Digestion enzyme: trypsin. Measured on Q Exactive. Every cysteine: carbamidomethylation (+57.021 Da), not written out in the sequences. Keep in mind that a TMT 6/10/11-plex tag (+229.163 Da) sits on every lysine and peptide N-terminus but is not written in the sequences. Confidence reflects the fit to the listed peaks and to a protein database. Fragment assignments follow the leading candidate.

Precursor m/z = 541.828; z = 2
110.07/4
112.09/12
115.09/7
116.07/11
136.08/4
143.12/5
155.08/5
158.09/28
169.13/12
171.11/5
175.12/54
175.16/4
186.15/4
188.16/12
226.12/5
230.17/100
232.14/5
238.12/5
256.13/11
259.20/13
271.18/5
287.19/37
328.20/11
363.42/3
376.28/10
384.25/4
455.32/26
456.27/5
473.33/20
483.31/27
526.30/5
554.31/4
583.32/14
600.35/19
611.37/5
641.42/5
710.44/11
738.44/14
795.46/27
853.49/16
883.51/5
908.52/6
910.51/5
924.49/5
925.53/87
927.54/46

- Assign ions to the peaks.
  112.09: imm(R-NH3)
158.09: y1-NH3
175.12: y1
230.17: tag ion
238.12: internal GPT-H2O
256.13: internal GPT
259.20: a1
271.18: y2-NH3
287.19: b1
328.20: y3-NH3
384.25: b2
455.32: a3
483.31: b3
526.30: y5-NH3
583.32: y6-NH3
600.35: y6
710.44: a6
738.44: b6
795.46: b7

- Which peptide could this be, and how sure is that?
  GPVGPTGLR (99%)

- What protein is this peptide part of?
  Collagen alpha-2(I) chain isoform X1 (col1a2, Q6IQX2), residues 501 to 509.

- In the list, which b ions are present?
  b1, b2, b3, b6 and b7.

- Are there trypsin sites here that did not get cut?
  Missed sites: 0.